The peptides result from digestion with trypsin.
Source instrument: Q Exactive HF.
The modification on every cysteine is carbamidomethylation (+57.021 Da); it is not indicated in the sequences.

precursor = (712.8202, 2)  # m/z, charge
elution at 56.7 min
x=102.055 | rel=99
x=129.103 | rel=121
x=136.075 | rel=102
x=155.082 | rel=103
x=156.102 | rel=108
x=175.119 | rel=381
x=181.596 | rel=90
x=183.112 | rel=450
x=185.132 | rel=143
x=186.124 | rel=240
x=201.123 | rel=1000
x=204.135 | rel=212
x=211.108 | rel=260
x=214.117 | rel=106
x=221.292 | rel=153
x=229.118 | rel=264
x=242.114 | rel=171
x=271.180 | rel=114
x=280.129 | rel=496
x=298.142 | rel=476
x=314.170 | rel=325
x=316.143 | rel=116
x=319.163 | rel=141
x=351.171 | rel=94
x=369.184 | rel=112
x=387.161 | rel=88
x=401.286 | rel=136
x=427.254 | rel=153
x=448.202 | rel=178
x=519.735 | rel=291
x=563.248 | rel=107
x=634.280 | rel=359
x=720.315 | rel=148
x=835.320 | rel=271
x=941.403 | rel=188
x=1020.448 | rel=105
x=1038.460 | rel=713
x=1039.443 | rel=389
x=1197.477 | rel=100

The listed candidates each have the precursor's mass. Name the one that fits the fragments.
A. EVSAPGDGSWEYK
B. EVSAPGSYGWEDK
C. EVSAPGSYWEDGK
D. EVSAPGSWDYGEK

Option: C; peptide: EVSAPGSYWEDGK.

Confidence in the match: confident, 99%
Identified fragments: 201.123 [a2] | 1038.460 [y9] | 298.142 [b3-H2O] | 634.280 [y5] | 519.735 [y9²⁺] | 229.118 [b2] | 211.108 [b2-H2O] | 186.124 [y2-H2O] | 204.135 [y2] | 941.403 [y8] | 448.202 [y4] | 242.114 [PGS internal] | 319.163 [y3] | 129.103 [y1-H2O] | 1020.448 [y9-H2O] | 155.082 [PG internal] | 136.075 [imm Y] | 102.055 [a1]